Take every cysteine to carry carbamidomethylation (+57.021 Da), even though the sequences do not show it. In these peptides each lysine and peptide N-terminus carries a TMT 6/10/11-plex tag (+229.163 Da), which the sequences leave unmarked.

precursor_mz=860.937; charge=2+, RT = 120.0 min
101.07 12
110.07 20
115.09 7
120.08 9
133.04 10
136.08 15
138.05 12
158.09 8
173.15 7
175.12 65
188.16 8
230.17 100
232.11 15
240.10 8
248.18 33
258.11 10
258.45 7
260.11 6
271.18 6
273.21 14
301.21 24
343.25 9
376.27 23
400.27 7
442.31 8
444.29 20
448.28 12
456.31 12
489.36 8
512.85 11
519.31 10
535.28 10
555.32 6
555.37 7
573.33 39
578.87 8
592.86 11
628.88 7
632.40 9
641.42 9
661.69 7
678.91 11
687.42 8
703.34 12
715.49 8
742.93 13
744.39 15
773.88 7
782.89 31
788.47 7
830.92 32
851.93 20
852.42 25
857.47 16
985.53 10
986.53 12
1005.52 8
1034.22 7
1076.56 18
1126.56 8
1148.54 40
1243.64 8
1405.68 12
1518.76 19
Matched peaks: 120.08 is imm. F, 136.08 is imm. Y, 158.09 is y1-NH3, 175.12 is y1, 230.17 is intact tag, 271.18 is y2-NH3, 273.21 is a1, 301.21 is b1, 444.29 is y4, 448.28 is b2, 519.31 is b3, 555.32 is y5-H2O, 573.33 is y5, 632.40 is b4, 851.93 is p-H2O 2+, 852.42 is p-NH3 2+, 1148.54 is b8
Candidate: AFALYSEDEGVLR with a sodium ion in place of a proton (+21.982 Da); the site is not settled (strong, 90%)

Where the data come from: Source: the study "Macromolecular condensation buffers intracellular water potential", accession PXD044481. The analysed material came from Mus musculus. The sample: material: primary lung fibroblasts; tmt channels: control, hypoosmotic, hyperosmotic, low temperature, high temperature (duplicates) mixed in one run. Proteins were subjected to digestion with trypsin. The instrument in this experiment was Q Exactive; ions were fragmented by HCD.